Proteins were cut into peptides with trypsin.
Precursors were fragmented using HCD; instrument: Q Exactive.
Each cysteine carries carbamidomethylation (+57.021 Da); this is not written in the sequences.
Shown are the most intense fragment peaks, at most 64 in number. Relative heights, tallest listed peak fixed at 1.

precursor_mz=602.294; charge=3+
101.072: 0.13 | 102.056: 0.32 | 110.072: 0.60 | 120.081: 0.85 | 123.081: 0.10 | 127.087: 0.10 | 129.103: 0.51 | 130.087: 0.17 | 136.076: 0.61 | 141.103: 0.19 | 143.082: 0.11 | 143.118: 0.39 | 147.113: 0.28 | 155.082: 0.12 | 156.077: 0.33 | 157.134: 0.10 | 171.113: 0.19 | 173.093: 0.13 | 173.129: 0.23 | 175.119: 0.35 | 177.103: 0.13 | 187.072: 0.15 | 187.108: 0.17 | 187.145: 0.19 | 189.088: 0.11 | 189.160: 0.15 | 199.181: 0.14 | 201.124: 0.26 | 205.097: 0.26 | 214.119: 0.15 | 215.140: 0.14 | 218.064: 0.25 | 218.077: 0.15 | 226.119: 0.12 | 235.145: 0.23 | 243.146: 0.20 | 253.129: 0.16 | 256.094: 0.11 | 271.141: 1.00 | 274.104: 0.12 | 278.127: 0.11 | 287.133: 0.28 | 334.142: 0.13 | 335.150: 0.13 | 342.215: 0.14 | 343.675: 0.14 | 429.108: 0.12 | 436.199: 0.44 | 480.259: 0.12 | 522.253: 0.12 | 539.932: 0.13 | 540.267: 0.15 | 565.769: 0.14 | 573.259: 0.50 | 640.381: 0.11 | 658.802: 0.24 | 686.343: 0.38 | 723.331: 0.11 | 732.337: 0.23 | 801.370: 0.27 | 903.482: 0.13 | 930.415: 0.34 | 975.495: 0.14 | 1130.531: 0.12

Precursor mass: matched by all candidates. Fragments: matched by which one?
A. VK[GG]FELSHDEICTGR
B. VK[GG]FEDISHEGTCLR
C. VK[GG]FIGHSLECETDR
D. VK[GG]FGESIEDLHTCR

D, namely VK[GG]FGESIEDLHTCR.

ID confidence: 99%
Identified fragments: 175.119 [y1], 335.150 [y2], 436.199 [y3], 573.259 [y4], 287.133 [y4++], 686.343 [y5], 343.675 [y5++], 801.370 [y6], 930.415 [y7], 522.253 [y8++], 1130.531 [y9], 565.769 [y9++], 658.802 [y11++], 732.337 [y12++], 342.215 [b2], 278.127 [y4-H2O++], 723.331 [y12-H2O++], 256.094 [internal GES-H2O], 274.104 [internal GES], 334.142 [internal FGE], 102.056 [immonium E], 110.072 [immonium H], 120.081 [immonium F]